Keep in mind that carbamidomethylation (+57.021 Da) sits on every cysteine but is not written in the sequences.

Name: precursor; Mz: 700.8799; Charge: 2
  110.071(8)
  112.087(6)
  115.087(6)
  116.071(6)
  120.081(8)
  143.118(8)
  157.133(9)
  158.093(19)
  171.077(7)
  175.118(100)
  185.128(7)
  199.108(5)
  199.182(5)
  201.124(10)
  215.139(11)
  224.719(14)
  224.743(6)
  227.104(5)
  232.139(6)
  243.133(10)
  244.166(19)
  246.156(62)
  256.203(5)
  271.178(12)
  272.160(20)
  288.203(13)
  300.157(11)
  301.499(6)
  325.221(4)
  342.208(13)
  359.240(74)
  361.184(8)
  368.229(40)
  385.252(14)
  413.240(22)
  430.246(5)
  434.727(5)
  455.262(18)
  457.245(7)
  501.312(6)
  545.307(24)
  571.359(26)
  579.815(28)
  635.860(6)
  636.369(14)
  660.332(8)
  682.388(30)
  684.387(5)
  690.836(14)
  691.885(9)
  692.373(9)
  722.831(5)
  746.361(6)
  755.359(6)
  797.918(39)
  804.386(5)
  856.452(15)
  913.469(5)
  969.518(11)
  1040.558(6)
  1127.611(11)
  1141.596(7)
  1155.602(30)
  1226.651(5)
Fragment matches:
112.09,Imm-R-NH3
158.09,y1-NH3
175.12,y1
215.14,a2
243.13,b2
246.16,y2
300.16,int. LGE
545.31,y5
579.82,y11 2+
660.33,y6
692.37,p-NH3 2+
856.45,b8
1040.56,y10-NH3
1127.61,a11
1141.60,y11-NH3
1155.60,b11
1226.65,b12
Possible peptides:
1) LETAGIRDLGEAR - 99%
Modifications: none; Mass error: +2.4 ppm; Explained intensity: 38%; Cleavages seen: 5 of 12; Species: Streptomyces peucetius; Observed mass: 1399.745 Da; Order not fixed by the main ion series: L1-E2, T3-R7, L9-E11

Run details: The sample under study is from Streptomyces peucetius subsp. caesius. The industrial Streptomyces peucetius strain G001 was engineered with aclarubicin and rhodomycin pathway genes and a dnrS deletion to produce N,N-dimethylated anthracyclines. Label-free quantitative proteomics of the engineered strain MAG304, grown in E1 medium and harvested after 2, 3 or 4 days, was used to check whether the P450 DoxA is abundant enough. Proteolysis was carried out with trypsin. Fragmentation: HCD; instrument: Q Exactive HF.